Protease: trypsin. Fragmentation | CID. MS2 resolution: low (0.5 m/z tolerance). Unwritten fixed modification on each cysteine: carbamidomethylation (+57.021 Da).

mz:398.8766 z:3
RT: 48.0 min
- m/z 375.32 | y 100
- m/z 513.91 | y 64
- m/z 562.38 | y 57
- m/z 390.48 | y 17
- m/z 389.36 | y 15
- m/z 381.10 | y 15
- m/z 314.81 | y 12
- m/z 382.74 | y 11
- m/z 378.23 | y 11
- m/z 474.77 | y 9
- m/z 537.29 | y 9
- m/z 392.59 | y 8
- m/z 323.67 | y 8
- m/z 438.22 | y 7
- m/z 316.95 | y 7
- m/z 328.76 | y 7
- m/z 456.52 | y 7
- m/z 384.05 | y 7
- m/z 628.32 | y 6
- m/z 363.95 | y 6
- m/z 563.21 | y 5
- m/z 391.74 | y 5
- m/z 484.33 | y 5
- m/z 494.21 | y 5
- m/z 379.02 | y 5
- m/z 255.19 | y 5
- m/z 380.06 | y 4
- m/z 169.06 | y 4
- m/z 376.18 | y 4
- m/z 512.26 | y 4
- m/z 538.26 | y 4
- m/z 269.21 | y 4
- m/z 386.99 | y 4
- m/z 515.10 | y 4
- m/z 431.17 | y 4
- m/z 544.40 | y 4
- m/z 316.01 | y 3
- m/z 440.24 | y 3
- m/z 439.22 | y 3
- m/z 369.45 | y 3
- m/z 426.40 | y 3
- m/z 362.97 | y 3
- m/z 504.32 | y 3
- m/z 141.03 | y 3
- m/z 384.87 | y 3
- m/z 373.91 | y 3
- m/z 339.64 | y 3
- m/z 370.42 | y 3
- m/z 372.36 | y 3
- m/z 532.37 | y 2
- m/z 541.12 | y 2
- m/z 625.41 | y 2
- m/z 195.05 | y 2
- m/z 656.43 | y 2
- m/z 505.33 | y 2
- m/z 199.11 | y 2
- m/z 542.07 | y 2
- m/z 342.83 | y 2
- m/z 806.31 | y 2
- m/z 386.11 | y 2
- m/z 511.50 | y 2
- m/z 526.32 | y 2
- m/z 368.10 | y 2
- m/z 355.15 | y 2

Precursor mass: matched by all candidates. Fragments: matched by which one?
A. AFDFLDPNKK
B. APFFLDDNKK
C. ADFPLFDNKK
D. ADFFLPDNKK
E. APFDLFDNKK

E. Matches (b and y ions) = 5 for A, 9 for B, 8 for C, 6 for D and 12 for E.

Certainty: 99%
Explained peaks:
| m/z | ion |
|---|---|
| 169.06 | b2 |
| 375.32 | y9³⁺ |
| 382.74 | y6²⁺ |
| 389.36 | y3 |
| 431.17 | b4 |
| 440.24 | y7²⁺ |
| 504.32 | y4 |
| 513.91 | y8²⁺ |
| 526.32 | b5-H2O |
| 544.40 | b5 |
| 562.38 | y9²⁺ |
| 806.31 | b7 |